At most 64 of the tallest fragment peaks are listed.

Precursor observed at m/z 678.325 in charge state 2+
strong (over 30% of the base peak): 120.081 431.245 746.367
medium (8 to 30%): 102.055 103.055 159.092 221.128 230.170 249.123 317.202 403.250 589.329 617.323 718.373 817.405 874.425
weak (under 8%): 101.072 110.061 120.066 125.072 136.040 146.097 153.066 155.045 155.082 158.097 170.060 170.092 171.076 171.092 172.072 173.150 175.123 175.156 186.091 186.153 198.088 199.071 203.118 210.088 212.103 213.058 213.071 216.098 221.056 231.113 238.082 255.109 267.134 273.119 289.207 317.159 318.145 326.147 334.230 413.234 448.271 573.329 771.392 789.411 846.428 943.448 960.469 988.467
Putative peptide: [TMT6plex]-SNWEAGNTFT [0.99]
Calculated monoisotopic mass: 1354.6356 Da
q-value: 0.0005
Cleavage: one end was not made by the enzyme
Stretches of unproven order: none
Interpreted peaks: immonium F = 120.081, b2 = 431.245, b4 = 746.367, a3 = 589.329, intact tag = 230.170, b3 = 617.323, b1 = 317.202, a4 = 718.373, y1-H2O = 102.055, b5 = 817.405, y2-H2O = 249.123, immonium W = 159.092, a2 = 403.250, b6 = 874.425, NT-H2O internal = 198.088, GNT-H2O internal = 255.109, NT internal = 216.098, GN internal = 172.072, b7 = 988.467, a1 = 289.207, y2 = 267.134, b2-H2O = 413.234, y1 = 120.066, a5 = 789.411, a7 = 960.469, GNT internal = 273.119, a6 = 846.428

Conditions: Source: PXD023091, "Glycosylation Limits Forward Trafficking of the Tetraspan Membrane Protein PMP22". This sample is of Homo sapiens origin. Conditions of this sample: strain: HEK293; material: cell lysate; treatment: anti-myc co-immunoprecipitation (PMP22 bait); extract: anti-myc immunoprecipitate; method: TMT 6-plex, MudPIT LC-MS/MS. Digestion was done with trypsin. Fragmentation type: HCD.